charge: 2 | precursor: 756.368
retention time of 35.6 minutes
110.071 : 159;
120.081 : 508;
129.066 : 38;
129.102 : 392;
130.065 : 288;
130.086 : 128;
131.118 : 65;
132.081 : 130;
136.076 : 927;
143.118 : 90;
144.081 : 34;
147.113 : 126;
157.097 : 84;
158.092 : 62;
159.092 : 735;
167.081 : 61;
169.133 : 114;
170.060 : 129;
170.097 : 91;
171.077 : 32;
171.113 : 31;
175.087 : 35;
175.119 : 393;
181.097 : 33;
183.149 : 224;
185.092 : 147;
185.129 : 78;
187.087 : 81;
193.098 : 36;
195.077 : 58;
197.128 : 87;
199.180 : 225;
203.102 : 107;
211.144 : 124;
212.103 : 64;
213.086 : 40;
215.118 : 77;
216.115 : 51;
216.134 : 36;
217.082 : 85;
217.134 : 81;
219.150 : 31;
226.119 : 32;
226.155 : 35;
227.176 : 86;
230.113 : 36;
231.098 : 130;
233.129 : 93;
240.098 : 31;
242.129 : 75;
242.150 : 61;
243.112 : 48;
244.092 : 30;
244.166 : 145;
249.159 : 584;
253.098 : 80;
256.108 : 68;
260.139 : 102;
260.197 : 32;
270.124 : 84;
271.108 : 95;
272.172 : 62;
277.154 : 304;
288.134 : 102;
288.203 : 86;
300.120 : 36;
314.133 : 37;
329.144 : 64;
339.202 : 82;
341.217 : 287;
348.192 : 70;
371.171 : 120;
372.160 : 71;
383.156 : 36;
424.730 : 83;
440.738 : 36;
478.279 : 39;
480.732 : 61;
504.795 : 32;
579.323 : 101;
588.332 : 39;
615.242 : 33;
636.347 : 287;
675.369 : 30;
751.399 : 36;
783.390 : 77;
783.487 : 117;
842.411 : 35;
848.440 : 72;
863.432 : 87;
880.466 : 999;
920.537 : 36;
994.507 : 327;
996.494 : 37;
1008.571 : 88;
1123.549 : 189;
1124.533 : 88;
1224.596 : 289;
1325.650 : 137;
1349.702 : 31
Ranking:
#1 WTTENPFGYQLR, probability 0.99
Modified residues: none; Theoretical neutral mass: 1510.7205 Da; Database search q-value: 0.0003; Protein: Bifunctional protein GAL10 (GAL10, P04397); Protein positions: 347-358; Observed mass: 1510.721 Da
Interpreted peaks:
m/z 880.466: y(7)
m/z 136.076: Imm-Y
m/z 159.092: Imm-W
m/z 120.081: Imm-F
m/z 175.119: y(1)
m/z 994.507: y(8)
m/z 1224.596: y(10)
m/z 636.347: y(5)
m/z 1123.549: y(9)
m/z 185.092: int(TT-18)
m/z 1325.650: y(11)
m/z 231.098: int(TE)
m/z 371.171: b(3)-18
m/z 203.102: int(TT)
m/z 288.134: b(2)
m/z 260.139: a(2)
m/z 579.323: y(4)
m/z 863.432: y(7)-17
m/z 288.203: y(2)
m/z 270.124: b(2)-18
m/z 212.103: int(NP)
m/z 158.092: y(1)-17
m/z 242.150: int(QL)
m/z 213.086: int(TE-18)
m/z 440.738: y(7)^2
m/z 615.242: b(5)-17
m/z 244.092: int(EN)

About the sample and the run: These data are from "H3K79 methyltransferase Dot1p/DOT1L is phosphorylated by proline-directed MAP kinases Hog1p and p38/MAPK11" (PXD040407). Species of origin: Saccharomyces cerevisiae. The sample: material: purified Dot1p protein (gel band). For digestion, trypsin was used. Instrument for these spectra: Q Exactive HF.